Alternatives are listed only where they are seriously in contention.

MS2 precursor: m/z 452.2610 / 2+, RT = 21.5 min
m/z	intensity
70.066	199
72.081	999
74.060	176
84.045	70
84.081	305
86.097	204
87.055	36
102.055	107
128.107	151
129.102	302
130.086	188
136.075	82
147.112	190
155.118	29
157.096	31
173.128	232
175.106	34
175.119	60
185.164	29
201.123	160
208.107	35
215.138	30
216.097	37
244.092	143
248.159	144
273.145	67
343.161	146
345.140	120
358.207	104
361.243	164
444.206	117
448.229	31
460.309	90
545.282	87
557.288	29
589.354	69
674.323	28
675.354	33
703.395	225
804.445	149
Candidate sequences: {"SLNEIVTK": "confident, 98%"}
Chemical formula: C39H70N10O14
Precursor error: +0.2 ppm
Cleavages seen: 6 of 7
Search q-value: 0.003
Protein: NCAM (MEDL_21882, A0A8S3RMJ4)
Species: Mytilus edulis
Fragment matches: immonium V 72.081 | immonium K-NH3 84.081 | y(1)-H2O 129.102 | a(2) 173.128 | y(6) 703.395 | immonium L/I 86.097 | y(1) 147.112 | y(1)-NH3 130.086 | immonium T 74.060 | b(2) 201.123 | y(2) 248.159 | int(NE) 244.092 | b(4) 444.206 | immonium E 102.055 | y(4) 460.309 | immonium E-H2O 84.045 | y(5) 589.354 | int(NE-CO) 216.097 | immonium N 87.055 | b(5) 557.288

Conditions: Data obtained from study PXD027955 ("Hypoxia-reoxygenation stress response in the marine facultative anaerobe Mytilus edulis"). Sampled organism(s): Mytilus edulis. Conditions of this sample: material: digestive gland mitochondria; extract: phosphoprotein enrichment; treatment: hypoxia-reoxygenation (10 min anoxia, 15 min reoxygenation). Proteolytic enzyme: trypsin. Mass spectrometer used: Q Exactive.